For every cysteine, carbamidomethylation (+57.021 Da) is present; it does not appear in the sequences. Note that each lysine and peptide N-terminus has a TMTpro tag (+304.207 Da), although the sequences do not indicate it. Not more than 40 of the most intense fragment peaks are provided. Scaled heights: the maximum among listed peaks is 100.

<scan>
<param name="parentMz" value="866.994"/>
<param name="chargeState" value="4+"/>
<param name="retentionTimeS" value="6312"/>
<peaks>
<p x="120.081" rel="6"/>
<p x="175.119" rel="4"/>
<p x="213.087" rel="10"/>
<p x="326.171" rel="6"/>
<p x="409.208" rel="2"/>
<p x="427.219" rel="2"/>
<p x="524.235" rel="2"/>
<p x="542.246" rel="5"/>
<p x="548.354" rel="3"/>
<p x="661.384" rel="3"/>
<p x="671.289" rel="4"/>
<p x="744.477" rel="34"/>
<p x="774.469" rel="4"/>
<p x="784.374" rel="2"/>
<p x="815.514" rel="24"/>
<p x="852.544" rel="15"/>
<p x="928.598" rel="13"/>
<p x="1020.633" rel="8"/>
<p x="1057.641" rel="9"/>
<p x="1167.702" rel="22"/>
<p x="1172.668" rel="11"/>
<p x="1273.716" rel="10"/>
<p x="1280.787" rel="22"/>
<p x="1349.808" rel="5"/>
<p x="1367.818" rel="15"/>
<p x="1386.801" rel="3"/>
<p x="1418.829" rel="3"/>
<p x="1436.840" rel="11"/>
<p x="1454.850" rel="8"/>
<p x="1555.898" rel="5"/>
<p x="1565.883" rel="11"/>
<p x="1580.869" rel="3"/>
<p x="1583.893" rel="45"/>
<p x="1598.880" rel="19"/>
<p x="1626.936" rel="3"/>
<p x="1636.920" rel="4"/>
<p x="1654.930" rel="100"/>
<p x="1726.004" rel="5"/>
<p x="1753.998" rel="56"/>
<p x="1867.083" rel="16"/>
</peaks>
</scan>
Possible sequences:
1. KDPAFLSSEAVLPDLTDELAPVFLLR [secure, 99%]
Intensity explained: 97%
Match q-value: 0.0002
Source protein: DnaJ homolog subfamily C member 16 (Dnajc16, Q5FVM7)
Protein positions: 484-509
Protein's organism: Rattus norvegicus
Precursor neutral mass: 3463.947 Da
Matched peaks: imm. F = 120.081, y1 = 175.119, int. DP = 213.087, int. LPD = 326.171, int. PDLT = 427.219, int. PDLTD = 542.246, y4 = 548.354, int. PDLTDE = 671.289, y6 = 744.477, y7 = 815.514, b2 = 852.544, y8 = 928.598, b4 = 1020.633, y9 = 1057.641, b5 = 1167.702, y10 = 1172.668, y11 = 1273.716, b6 = 1280.787, b7-H2O = 1349.808, b7 = 1367.818, y12 = 1386.801, b8-H2O = 1436.840, b8 = 1454.850, a9 = 1555.898, b9-H2O = 1565.883, y14-H2O = 1580.869, b9 = 1583.893, y14 = 1598.880, a10 = 1626.936, b10-H2O = 1636.920, b10 = 1654.930, a11 = 1726.004, b11 = 1753.998, b12 = 1867.083

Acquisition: The biological material was derived from Rattus norvegicus. Experimental condition: material: hippocampus; time: aged (70 weeks old at start); tmt mix: ethanol gavage and water gavage rats; fraction: 8. Peptides were produced with trypsin as the protease. The mass spectrometer used for acquisition was Q Exactive HF.